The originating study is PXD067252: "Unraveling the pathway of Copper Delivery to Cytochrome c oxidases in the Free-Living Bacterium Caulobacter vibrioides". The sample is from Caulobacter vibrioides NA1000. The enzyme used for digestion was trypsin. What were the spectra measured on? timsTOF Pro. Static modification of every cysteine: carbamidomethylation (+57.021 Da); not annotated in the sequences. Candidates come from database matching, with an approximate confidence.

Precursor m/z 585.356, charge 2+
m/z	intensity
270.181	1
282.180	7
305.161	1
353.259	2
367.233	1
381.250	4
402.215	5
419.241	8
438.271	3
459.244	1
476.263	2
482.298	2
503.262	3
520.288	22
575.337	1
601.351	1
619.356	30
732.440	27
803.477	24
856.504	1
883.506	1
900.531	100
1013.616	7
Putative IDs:
* GVIPALVTPFR - near certain, 99%
Mods: none; Bond coverage: 7 of 10; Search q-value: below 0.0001; Organism: Caulobacter vibrioides; Precursor neutral mass: 1168.697 Da; Order taken from the database: G1-V2, P9-R11
Annotation:
270.181 b(3)+
282.180 int. IPA
305.161 y(2)-NH3+
367.233 b(4)+
381.250 int. VIPA
402.215 y(3)-NH3+
419.241 y(3)+
438.271 b(5)+
482.298 int. PALVT
503.262 y(4)-NH3+
520.288 y(4)+
601.351 y(5)-H2O+
619.356 y(5)+
732.440 y(6)+
803.477 y(7)+
883.506 y(8)-NH3+
900.531 y(8)+
1013.616 y(9)+